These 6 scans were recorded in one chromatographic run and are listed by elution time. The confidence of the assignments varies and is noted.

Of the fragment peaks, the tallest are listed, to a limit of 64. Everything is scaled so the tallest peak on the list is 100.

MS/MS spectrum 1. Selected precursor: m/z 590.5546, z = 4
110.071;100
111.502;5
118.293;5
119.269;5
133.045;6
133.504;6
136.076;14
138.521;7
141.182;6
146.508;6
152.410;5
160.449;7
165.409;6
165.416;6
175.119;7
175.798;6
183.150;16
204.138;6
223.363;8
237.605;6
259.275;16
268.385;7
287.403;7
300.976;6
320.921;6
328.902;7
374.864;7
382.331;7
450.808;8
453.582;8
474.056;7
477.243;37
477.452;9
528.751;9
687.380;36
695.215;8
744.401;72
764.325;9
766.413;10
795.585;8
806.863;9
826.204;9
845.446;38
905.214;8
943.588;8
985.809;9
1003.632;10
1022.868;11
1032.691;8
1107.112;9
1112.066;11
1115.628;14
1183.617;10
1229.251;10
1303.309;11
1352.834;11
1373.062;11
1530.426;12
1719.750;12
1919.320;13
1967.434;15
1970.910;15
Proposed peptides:
- (tmt)-TRREEEPSYHTGPIGASSR | highly likely, 90%
Fragment ions: 110.071 (Imm-H), 136.076 (Imm-Y), 175.119 (y1), 477.243 (y5), 687.380 (y7), 744.401 (y8), 845.446 (y9)

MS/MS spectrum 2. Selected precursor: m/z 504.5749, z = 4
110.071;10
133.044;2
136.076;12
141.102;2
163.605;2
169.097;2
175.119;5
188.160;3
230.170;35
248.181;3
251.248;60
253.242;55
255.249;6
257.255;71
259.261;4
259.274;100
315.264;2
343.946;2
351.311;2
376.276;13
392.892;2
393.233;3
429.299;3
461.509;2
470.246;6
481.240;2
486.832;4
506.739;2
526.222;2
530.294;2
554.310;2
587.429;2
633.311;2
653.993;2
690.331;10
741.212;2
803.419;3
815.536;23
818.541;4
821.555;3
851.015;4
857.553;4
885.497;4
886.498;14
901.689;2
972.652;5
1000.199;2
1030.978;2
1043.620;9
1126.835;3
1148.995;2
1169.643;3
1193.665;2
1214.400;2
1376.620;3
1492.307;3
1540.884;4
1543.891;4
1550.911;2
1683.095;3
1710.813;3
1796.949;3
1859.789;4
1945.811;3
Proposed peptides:
- (tmt)-K(tmt)AGAAADPAAK(tmt)K(tmt) | about even, 55%
Fragment ions: 230.170 (tag ion), 376.276 (y1), 486.832 (y5++), 587.429 (b1), 857.553 (b5), 972.652 (y5), 1043.620 (b7)

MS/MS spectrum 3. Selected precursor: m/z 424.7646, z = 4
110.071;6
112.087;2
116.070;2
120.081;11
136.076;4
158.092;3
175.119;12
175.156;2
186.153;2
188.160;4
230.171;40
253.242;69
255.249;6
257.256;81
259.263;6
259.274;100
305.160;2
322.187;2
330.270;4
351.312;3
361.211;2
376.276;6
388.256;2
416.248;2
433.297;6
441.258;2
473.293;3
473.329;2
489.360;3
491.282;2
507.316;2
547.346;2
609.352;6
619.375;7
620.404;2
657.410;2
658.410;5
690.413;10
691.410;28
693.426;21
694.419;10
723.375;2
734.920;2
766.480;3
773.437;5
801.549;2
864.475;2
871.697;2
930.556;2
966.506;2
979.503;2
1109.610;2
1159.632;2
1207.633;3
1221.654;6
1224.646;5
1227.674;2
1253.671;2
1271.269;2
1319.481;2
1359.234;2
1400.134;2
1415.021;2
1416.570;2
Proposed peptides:
- (tmt)-K(tmt)LDDSK(tmt)FR | highly likely, 90%
Fragment ions: 112.087 (Imm-R-NH3), 120.081 (Imm-F), 158.092 (y1-NH3), 175.119 (y1), 230.171 (tag ion), 305.160 (y2-NH3), 322.187 (y2), 441.258 (y5++), 766.480 (y4), 864.475 (y5-NH3), 930.556 (b4), 979.503 (y6-NH3), 1109.610 (y7)

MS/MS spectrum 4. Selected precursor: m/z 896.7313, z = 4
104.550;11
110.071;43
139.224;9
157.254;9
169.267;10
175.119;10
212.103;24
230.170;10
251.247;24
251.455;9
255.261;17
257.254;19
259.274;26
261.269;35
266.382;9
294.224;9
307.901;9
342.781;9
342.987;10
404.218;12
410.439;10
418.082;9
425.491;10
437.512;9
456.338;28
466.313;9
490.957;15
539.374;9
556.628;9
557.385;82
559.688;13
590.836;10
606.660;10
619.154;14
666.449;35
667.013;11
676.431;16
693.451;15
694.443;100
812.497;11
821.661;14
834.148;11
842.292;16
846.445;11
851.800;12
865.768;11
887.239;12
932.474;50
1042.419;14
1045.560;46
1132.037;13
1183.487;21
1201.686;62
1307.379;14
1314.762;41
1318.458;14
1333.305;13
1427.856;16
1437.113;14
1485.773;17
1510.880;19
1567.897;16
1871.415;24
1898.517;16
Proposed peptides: unidentified

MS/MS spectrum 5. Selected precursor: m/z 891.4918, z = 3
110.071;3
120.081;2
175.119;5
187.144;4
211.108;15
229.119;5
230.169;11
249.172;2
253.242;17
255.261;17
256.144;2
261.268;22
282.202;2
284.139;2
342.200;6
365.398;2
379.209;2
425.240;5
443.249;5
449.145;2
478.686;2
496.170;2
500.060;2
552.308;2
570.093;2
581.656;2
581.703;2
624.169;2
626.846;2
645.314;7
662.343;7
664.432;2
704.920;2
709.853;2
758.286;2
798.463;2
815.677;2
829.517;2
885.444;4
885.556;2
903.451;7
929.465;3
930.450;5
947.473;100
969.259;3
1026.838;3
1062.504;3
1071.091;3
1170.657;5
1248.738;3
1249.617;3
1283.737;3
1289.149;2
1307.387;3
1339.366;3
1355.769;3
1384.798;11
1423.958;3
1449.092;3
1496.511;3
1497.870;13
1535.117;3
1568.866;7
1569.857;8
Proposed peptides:
- (ac)-SVLTLEAK(tmt)LERVDPSTPWGFR | highly likely, 90%
Fragment ions: 120.081 (Imm-F), 175.119 (y1), 211.108 (b2-H2O), 229.119 (b2), 230.169 (tag ion), 256.144 (PW-CO internal), 284.139 (PW internal), 342.200 (b3), 379.209 (y3), 425.240 (b4-H2O), 443.249 (b4), 645.314 (y5-NH3), 662.343 (y5), 929.465 (y8-H2O), 930.450 (y8-NH3), 947.473 (y8), 1062.504 (y9)

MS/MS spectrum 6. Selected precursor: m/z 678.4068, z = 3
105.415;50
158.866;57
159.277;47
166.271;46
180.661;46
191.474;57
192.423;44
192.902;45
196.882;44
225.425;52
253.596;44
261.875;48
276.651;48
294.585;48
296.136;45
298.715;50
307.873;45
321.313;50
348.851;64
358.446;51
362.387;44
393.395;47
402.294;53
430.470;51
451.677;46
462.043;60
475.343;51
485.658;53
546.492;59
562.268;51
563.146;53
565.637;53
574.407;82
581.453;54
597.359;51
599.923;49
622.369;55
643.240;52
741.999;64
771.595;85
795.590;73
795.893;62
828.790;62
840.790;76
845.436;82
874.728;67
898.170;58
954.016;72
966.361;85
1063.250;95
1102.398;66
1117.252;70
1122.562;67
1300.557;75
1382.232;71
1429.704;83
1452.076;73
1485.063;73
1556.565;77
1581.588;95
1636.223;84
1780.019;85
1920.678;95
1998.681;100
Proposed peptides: unidentified

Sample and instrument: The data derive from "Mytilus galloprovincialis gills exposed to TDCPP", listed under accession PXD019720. The sample was prepared from Mytilus galloprovincialis. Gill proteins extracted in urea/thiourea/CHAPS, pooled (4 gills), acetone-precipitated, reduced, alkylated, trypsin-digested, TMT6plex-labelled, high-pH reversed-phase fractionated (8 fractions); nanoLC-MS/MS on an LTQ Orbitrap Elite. Digestion protease: trypsin. Spectra were acquired on LTQ Orbitrap Elite.